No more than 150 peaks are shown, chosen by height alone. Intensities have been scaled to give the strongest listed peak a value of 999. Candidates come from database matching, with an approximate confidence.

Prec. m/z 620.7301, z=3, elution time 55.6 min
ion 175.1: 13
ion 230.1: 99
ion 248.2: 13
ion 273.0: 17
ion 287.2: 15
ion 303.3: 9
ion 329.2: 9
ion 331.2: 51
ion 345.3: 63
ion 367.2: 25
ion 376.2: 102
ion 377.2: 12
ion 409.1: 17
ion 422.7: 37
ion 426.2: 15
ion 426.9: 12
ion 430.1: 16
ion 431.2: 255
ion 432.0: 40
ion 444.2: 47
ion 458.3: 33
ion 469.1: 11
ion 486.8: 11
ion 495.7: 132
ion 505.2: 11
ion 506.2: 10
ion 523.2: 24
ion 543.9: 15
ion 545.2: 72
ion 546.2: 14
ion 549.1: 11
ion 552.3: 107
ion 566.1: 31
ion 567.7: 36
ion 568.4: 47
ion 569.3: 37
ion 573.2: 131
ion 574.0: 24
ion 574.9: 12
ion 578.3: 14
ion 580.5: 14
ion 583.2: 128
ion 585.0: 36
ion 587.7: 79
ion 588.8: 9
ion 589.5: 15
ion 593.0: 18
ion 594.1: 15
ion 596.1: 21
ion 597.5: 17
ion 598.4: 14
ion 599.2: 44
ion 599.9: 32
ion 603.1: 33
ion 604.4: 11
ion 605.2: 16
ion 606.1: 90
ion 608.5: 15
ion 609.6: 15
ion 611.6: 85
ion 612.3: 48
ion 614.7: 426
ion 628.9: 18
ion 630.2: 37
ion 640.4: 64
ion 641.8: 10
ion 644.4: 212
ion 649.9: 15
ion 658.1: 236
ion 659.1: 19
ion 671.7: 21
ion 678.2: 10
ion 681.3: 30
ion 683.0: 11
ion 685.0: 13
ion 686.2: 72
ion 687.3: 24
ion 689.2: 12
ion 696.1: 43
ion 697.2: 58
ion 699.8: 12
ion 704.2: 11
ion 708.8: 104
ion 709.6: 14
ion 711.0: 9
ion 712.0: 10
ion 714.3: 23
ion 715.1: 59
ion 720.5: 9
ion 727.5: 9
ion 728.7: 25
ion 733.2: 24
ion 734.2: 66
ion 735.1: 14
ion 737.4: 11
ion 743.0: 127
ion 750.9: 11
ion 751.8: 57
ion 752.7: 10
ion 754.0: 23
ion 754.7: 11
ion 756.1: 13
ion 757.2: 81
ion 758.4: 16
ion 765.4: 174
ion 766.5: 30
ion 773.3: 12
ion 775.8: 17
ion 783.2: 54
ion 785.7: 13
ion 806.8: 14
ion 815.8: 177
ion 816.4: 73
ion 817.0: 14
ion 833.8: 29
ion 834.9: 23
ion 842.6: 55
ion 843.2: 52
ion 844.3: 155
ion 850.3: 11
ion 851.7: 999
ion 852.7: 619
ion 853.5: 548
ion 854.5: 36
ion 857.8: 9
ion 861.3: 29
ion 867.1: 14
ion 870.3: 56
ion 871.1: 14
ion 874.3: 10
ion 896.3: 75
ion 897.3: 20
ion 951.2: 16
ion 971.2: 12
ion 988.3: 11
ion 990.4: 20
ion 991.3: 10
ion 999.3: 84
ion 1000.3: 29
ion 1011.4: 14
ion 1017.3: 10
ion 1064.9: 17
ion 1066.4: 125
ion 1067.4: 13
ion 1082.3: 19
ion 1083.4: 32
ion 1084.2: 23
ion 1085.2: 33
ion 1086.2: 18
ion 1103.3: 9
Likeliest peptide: (+229.16)-TLEIALEQK(+229.16)K(+229.16)
Reliability: 99%
PTMs: a TMT 6/10/11-plex tag on the N-terminus, a TMT 6/10/11-plex tag on K9 and a TMT 6/10/11-plex tag on K10 | Chemical formula: C76[13C]12H153N16[15N]3O23 | Theoretical neutral mass: 1859.1700 Da | Error: -0.8 ppm | Intensity explained: 31% | Bond coverage: 8 of 9 | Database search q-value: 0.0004 | Organism: Mus musculus | Measured neutral mass: 1859.168 Da
Peak identities:
b1+	331.2
y1+	376.2
y1+ isotope	377.2
y3++	431.2
b2+	444.2
y4++	495.7
a3+	545.2
y5++	552.3
b3+	573.2
b3+ isotope	574.0
y6++	587.7
precursor-H2O+++	614.7
y7++	644.4
b4+	686.2
b4+ isotope	687.3
y8++	708.8
b9++	743.0
b5+	757.2
b5+ isotope	758.4
y9++	765.4
y3-NH3+	844.3
y3+	861.3
b6+	870.3
b6+ isotope	871.1
b7+	999.3
b7+ isotope	1000.3

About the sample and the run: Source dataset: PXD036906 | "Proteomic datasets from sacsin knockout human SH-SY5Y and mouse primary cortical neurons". Sample organism: Mus musculus. Proteolytic enzyme: trypsin. The spectra were recorded with CID fragmentation. Fragment masses are of low resolution, good to about 0.5 m/z.